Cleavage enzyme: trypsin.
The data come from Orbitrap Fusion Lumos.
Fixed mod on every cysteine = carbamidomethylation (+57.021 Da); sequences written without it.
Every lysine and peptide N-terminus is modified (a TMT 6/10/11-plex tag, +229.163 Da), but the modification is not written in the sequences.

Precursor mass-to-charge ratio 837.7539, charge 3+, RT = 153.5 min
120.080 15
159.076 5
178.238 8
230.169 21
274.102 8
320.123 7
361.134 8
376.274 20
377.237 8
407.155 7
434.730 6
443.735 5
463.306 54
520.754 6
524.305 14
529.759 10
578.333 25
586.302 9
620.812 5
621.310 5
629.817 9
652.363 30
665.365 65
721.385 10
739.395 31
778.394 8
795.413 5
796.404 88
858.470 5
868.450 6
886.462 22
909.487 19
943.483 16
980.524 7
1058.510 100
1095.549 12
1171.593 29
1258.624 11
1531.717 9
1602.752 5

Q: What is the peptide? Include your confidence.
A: FFQSFGDLSSADAIMSN(deam)SK, 99%

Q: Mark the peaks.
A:
- imm. F, 120.08
- int SA, 159.08
- tag ion, 230.17
- int SAD, 274.10
- int FGD, 320.12
- int SSAD, 361.13
- y1, 376.27
- b1, 377.24
- int SFGD, 407.16
- y2, 463.31
- b2, 524.31
- y3, 578.33
- b3, 652.36
- y4, 665.37
- b4-H2O, 721.39
- b4, 739.40
- y5-H2O, 778.39
- y5, 796.40
- a5, 858.47
- b5-H2O, 868.45
- b5, 886.46
- y6, 909.49
- b6, 943.48
- y7, 980.52
- b7, 1058.51
- y8, 1095.55
- b8, 1171.59
- b9, 1258.62
- b12, 1531.72
- b13, 1602.75

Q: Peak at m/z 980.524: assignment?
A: The m/z 980.524 peak is y7, meaning the last 7 residues (AIMSNSK), charge 1+.

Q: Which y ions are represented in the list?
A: y1, y2, y3, y4, y5, y6, y7 and y8.

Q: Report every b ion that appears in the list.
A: b1, b2, b3, b4, b5, b6, b7, b8, b9, b12 and b13.